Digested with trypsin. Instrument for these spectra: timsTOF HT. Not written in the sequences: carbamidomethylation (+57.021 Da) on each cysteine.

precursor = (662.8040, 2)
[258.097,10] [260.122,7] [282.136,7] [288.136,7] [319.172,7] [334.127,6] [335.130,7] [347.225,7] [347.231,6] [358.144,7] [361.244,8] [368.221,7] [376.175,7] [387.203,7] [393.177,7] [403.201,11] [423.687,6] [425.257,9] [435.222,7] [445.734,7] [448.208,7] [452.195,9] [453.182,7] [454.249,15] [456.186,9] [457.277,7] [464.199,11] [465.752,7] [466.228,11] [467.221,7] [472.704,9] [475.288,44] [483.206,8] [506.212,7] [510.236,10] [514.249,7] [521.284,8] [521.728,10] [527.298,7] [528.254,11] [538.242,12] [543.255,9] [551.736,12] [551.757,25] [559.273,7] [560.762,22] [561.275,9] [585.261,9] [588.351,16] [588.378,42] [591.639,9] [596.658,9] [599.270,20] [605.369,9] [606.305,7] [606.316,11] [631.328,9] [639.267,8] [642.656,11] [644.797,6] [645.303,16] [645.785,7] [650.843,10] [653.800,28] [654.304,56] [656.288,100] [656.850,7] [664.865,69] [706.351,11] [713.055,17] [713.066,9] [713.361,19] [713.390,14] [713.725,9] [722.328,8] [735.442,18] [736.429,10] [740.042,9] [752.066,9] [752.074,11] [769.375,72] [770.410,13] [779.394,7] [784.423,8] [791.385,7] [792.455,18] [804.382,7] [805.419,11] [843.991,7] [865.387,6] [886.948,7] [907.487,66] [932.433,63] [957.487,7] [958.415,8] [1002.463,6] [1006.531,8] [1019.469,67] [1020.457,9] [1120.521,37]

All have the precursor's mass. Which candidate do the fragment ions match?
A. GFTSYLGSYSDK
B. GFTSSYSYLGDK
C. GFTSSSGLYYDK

GFTSYLGSYSDK, choice A. In terms of matched b and y ions, the counts are 9 for A, 6 for B and 6 for C.

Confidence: 99%
Matched peaks: 288.136: b3-H2O, 393.177: b4, 510.236: y9 2+, 551.757: y10-H2O 2+, 560.762: y10 2+, 599.270: y5, 639.267: y6-NH3, 653.800: prec-H2O 2+, 654.304: prec-NH3 2+, 656.288: y6, 769.375: y7, 932.433: y8, 958.415: b9-H2O, 1019.469: y9, 1120.521: y10